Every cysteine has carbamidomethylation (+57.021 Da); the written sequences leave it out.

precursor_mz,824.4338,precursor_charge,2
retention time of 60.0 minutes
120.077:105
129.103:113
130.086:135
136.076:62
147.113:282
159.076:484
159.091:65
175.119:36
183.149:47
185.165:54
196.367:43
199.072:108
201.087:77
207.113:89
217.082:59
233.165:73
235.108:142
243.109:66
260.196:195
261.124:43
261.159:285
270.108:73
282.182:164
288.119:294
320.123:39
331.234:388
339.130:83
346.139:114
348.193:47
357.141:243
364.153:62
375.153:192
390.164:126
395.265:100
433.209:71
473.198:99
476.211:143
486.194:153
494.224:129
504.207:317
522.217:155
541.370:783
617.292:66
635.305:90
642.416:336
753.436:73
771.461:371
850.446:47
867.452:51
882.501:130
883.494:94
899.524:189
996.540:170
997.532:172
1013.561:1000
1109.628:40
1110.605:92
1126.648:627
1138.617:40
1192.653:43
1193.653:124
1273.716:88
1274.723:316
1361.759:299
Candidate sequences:
#1 SAESFINQETPIALK (very high)
Modifications: none
Monoisotopic mass: 1646.8516 Da
Backbone bonds with an ion: 12 of 14
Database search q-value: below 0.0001
Observed mass: 1646.853 Da
Order not shown by the fragments: S1-A2, P11-I12
Fragment matches: {"y1-H2O": 129.103, "y1-NH3": 130.086, "y1": 147.113, "b2": 159.076, "int ES-H2O": 199.072, "int AE": 201.087, "int SF-CO": 207.113, "int ES": 217.082, "int FI-CO": 233.165, "int SF": 235.108, "int NQ": 243.109, "y2": 260.196, "int FI": 261.159, "b3-H2O": 270.108, "int PIA": 282.182, "b3": 288.119, "y3": 331.234, "int ESF-H2O": 346.139, "int SFI": 348.193, "b4-H2O": 357.141, "int ESF": 364.153, "b4": 375.153, "int PIAL": 395.265, "int NQET": 473.198, "a5": 494.224, "b5-H2O": 504.207, "b5": 522.217, "y5": 541.370, "b6-H2O": 617.292, "b6": 635.305, "y6": 642.416, "y7": 771.461, "y8-NH3": 882.501, "y8": 899.524, "y9-NH3": 996.540, "y9": 1013.561, "y10-NH3": 1109.628, "y10": 1126.648, "y11": 1273.716}

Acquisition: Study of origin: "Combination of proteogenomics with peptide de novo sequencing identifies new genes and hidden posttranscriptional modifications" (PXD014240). The sample was sourced from Sordaria macrospora. Sample conditions: strain: R19027 (wild type); genotype: wild type; genome: PRJNA391581; material: mycelium; time: 7 days; medium: BMM liquid medium; method: trypsin digestion, pH 8. Enzyme: trypsin.